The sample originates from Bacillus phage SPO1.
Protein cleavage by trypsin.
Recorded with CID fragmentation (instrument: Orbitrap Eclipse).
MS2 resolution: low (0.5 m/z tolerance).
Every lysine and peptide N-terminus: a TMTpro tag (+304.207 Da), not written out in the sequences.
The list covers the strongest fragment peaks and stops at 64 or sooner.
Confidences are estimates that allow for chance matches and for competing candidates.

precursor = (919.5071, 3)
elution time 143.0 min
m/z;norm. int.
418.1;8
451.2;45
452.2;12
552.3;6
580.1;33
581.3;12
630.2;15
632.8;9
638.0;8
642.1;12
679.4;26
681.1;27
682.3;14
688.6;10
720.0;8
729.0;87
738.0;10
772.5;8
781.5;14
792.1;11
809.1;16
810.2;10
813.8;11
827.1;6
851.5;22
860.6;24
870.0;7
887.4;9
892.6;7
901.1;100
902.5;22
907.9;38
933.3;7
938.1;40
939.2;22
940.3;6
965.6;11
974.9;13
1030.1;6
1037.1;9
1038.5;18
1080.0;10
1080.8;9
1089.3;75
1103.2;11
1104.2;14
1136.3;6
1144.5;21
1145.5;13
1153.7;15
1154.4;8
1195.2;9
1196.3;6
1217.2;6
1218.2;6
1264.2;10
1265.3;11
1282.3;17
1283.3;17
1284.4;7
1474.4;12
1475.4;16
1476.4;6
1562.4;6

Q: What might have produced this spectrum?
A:
1. ILVSSEGINGTVSGTVEQTEK, probability 99%

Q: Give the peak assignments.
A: 451.2 is y1, 580.1 is y2, 681.1 is y3, 809.1 is y4, 938.1 is y5, 1037.1 is y6, 1195.2 is y8, 1282.3 is y9, 827.1 is y13++, 418.1 is b1, 630.2 is b3, 933.3 is b6, 1103.2 is b8, 552.3 is b8++, 1217.2 is b9, 638.0 is b10++, 688.6 is b11++, 738.0 is b12++, 781.5 is b13++, 860.6 is b15++, 974.9 is b17++, 1038.5 is b18++, 1089.3 is b19++, 1153.7 is b20++, 729.0 is b12-H2O++, 772.5 is b13-H2O++, 901.1 is b16-H2O++, 965.6 is b17-H2O++, 1080.0 is b19-H2O++, 1144.5 is b20-H2O++, 452.2 is y1 iso1, 581.3 is y2 iso1, 682.3 is y3 iso1, 810.2 is y4 iso1, 939.2 is y5 iso1, 1196.3 is y8 iso1, 1218.2 is b9 iso1

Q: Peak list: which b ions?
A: b1, b3, b6, b8, b9, b10, b11, b12, b13, b15, b17, b18, b19 and b20.

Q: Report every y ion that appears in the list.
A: y1, y2, y3, y4, y5, y6, y8, y9 and y13.